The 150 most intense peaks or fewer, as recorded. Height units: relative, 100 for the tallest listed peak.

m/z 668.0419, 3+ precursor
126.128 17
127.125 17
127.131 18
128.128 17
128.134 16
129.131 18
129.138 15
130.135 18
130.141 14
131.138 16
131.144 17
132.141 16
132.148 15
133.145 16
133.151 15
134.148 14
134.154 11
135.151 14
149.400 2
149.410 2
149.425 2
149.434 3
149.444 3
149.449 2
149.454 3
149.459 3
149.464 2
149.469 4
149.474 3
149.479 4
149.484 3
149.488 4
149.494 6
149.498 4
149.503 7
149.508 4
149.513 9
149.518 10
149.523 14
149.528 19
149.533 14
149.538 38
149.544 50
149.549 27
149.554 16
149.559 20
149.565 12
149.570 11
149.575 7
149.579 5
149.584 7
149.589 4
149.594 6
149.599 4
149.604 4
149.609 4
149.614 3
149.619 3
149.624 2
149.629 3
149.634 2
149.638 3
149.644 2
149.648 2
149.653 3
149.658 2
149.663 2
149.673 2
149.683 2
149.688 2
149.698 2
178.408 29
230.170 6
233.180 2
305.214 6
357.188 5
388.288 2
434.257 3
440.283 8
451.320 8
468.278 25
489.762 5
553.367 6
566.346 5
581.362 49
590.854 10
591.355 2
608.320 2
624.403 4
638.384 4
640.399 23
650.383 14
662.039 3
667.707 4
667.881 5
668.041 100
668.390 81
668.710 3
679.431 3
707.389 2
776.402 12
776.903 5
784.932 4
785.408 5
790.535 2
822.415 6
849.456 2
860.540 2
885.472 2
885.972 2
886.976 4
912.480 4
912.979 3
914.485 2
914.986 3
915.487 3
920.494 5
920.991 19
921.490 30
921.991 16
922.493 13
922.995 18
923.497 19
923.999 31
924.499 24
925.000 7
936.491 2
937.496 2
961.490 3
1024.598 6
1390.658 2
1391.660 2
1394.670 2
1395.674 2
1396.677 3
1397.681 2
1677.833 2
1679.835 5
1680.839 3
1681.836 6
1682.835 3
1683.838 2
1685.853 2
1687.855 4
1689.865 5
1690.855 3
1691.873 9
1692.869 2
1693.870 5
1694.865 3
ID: (+304.21)-ESSVDRPTFLDK(+304.21), very likely
PTMs: a TMTpro tag on the N-terminus and a TMTpro tag on K12 | Chemical formula: C76[13C]14H146N18[15N]4O28 | Theoretical neutral mass: 2001.1028 Da | Precursor error: +0.5 ppm | Matched intensity: 33% | Precursor neutral mass: 2001.104 Da
What each peak is: 668.041 (parent 3+), 127.131 (reporter ion), 129.131 (reporter ion), 130.135 (reporter ion), 128.128 (reporter ion), 127.125 (reporter ion), 131.144 (reporter ion), 126.128 (reporter ion), 133.145 (reporter ion), 132.141 (reporter ion), 128.134 (reporter ion), 131.138 (reporter ion), 133.151 (reporter ion), 132.148 (reporter ion), 129.138 (reporter ion), 130.141 (reporter ion), 135.151 (reporter ion), 134.148 (reporter ion), 776.402 (b11 2+), 134.154 (reporter ion), 590.854 (y7 2+), 451.320 (y1), 822.415 (b5), 1024.598 (y6), 305.214 (intact tag), 489.762 (b6 2+), 776.903 (b11 2+ 13C), 566.346 (y2), 784.932 (y11 2+), 434.257 (b1), 961.490 (b6-NH3), 679.431 (y3), 662.039 (parent-H2O 3+), 591.355 (y7 2+ 13C), 608.320 (b3), 707.389 (b4)

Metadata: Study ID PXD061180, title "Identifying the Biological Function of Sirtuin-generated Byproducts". Taxonomy: Homo sapiens. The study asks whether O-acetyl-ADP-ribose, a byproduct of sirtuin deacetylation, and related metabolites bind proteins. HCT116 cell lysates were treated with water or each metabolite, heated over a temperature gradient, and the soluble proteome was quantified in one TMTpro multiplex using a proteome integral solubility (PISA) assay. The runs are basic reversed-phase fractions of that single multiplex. Sample details: strain: HCT116; material: cell lysate; extract: soluble fraction after 48-58 °C heat gradient; multiplexed treatments: water control, O-acetyl-ADP-ribose, ADP-ribose, nicotinamide, NAD, AMP (1 mM each). Digested with trypsin. The peptide ions were fragmented by HCD; the mass spectrometer was Orbitrap Fusion Lumos.